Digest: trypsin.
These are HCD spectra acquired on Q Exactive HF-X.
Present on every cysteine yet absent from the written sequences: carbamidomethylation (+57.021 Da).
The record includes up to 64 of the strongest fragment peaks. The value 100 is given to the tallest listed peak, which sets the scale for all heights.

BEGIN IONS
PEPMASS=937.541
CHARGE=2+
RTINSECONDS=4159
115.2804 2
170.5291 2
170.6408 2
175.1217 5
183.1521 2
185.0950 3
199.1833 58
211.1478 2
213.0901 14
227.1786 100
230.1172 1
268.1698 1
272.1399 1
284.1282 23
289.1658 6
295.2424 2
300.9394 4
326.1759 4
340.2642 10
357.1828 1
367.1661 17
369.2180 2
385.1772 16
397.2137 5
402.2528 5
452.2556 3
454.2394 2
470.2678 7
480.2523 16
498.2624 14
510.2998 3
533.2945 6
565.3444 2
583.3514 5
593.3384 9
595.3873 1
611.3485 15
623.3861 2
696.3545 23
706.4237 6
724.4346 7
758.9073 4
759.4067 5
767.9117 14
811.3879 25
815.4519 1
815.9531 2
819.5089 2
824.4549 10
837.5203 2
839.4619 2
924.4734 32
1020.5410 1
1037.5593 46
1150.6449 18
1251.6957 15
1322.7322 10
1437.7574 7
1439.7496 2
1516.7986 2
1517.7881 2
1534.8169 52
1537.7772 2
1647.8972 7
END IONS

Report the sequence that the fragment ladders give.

A precursor at m/z 937.541 with charge 2+ means a neutral mass of 1873.067 Da.

y series, read from the C-terminus, starting from water plus a proton (19.018):
y1 175.1217: +156.1039 = R
y2 289.1658: +114.0441 = N
y3 402.2528: +113.0870 = L/I
y4 533.2945: +131.0417 = M
y5 696.3545: +163.0600 = Y
y6 811.3879: +115.0334 = D
y7 924.4734: +113.0855 = L/I
y8 1037.5593: +113.0859 = L/I
y9 1150.6449: +113.0856 = L/I
y10 1251.6957: +101.0508 = T
y11 1322.7322: +71.0365 = A
y12 1437.7574: +115.0252 = D
y13 1534.8169: +97.0595 = P
y14 1647.8972: +113.0803 = L/I
Difference between MH+ and the last y ion: 226.18 = possibly L/I + L/I

b ladder from the N-terminus, baseline proton = 1.007:
b2 227.1786: +226.1713 = possibly L/I + L/I
b3 340.2642: +113.0856 = L/I
b ion 623.3861: +283.1219 = a gap that could be P + W
b ion 724.4346: +101.0485 = T
b ion 837.5203: +113.0857 = L/I

Sequence with mass gaps: <gap 226.1713>LPDATLLLDYMLNR. Leu and Ile weigh the same, so both are written L.

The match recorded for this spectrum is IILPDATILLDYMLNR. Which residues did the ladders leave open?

- II: calculated 226.168, observed 226.1713
Its calculated mass is 1873.038 Da, and the precursor gives 1873.067.

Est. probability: 99%
Marked peaks:
175.1217 y1+
183.1521 int. LP-CO
185.0950 int. PD-CO
199.1833 a2+
211.1478 int. LP
213.0901 int. PD
227.1786 b2+
272.1399 y2-NH3+
284.1282 int. PDA
289.1658 y2+
326.1759 int. LPD
340.2642 b3+
385.1772 int. PDAT
397.2137 int. LPDA
402.2528 y3+
498.2624 int. PDATI
533.2945 y4+
595.3873 a6+
611.3485 int. PDATIL
623.3861 b6+
696.3545 y5+
706.4237 b7-H2O+
724.4346 b7+
758.9073 y13-H2O++
759.4067 y13-H2O++ isotope
767.9117 y13++
811.3879 y6+
815.4519 y14-H2O++
815.9531 y14-H2O++ isotope
819.5089 b8-H2O+
824.4549 y14++
837.5203 b8+
924.4734 y7+
1020.5410 y8-NH3+
1037.5593 y8+
1150.6449 y9+
1251.6957 y10+
1322.7322 y11+
1437.7574 y12+
1516.7986 y13-H2O+
1517.7881 y13-NH3+
1534.8169 y13+
1647.8972 y14+